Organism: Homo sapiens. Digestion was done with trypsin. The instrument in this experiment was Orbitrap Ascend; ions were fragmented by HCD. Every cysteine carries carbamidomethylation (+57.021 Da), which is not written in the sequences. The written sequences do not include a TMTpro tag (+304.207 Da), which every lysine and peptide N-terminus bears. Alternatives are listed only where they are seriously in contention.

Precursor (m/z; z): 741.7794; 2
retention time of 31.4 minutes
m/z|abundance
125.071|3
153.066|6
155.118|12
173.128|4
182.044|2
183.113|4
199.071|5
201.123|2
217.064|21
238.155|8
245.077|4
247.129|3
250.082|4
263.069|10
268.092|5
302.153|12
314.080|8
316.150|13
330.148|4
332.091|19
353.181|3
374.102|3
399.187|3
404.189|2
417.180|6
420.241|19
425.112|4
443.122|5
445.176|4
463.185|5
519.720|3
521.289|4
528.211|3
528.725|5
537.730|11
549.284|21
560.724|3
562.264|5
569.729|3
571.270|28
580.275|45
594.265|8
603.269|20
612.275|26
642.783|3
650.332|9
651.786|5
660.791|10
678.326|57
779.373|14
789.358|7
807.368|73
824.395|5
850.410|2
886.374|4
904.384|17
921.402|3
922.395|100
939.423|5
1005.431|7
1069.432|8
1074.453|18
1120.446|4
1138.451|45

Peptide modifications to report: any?
Yes - oxidation on M6 and phosphorylation on S7.

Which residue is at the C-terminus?
D, aspartate.

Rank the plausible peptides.
DEEEDM(+15.99)S(+79.97)LD (firm)

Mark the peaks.
245.077 -> ED internal; 247.129 -> y2; 263.069 -> DM(+15.99) internal; 316.150 -> y3-H3PO4; 420.241 -> b1; 463.185 -> y4-H3PO4; 521.289 -> a2; 549.284 -> b2; 650.332 -> a3; 678.326 -> b3; 779.373 -> a4; 789.358 -> b4-H2O; 807.368 -> b4; 904.384 -> b5-H2O; 922.395 -> b5; 1005.431 -> b6-CH4SO; 1069.432 -> b6; 1138.451 -> b7-H3PO4

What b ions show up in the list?
b1, b2, b3, b4, b5 and b6.

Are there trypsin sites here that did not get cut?
Missed cleavages: none.

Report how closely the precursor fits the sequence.
The calculated m/z equals 741.7793; accordingly, the error equals +0.1 ppm.